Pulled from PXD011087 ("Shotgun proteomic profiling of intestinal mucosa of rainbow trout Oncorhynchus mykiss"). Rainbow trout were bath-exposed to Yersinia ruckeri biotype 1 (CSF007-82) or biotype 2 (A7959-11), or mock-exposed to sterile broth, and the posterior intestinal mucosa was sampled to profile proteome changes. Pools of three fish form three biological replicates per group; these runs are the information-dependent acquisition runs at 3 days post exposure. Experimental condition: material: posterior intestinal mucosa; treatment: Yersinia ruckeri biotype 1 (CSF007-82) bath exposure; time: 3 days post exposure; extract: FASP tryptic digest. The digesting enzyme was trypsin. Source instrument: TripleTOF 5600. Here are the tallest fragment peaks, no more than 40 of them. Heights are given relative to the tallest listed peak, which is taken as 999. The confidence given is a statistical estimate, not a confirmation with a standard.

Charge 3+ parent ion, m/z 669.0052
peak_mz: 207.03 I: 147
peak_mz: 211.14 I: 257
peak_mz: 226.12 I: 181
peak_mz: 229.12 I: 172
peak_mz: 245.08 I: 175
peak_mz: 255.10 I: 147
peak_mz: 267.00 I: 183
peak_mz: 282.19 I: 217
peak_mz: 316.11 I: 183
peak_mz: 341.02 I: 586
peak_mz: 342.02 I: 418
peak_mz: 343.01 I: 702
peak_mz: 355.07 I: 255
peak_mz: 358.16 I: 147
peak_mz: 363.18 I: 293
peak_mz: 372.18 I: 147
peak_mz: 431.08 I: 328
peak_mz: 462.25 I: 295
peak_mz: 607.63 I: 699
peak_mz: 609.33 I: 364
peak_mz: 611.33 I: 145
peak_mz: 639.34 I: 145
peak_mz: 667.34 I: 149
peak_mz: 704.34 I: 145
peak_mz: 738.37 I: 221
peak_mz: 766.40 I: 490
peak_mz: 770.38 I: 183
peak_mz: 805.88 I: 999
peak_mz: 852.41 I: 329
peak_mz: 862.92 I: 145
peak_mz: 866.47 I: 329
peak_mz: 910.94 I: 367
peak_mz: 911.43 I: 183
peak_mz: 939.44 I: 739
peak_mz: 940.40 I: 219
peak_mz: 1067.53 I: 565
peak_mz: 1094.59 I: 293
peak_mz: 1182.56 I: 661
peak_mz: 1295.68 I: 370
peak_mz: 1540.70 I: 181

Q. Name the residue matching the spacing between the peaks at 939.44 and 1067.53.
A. The difference is 128.09, which corresponds to lysine (K), residue mass 128.09.

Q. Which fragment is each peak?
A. ID internal = 229.12 | DE internal = 245.08 | b_3 = 282.19 | DEI internal = 358.16 | y_3 = 363.18 | y_4 = 462.25 | y_5 = 609.33 | y_12-NH3++ = 704.34 | y_6 = 738.37 | y_14++ = 805.88 | y_7 = 852.41 | y_16++ = 910.94 | y_8 = 939.44 | y_9 = 1067.53 | y_10 = 1182.56

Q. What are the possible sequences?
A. LAPIADEIDKSNEFVGMR
Estimated confidence: 99%
Runners-up: -

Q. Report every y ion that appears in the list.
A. y3, y4, y5, y6, y7, y8, y9, y10, y14 and y16.

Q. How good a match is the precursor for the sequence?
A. Error in ppm: -2.4 (calculated m/z 669.0068).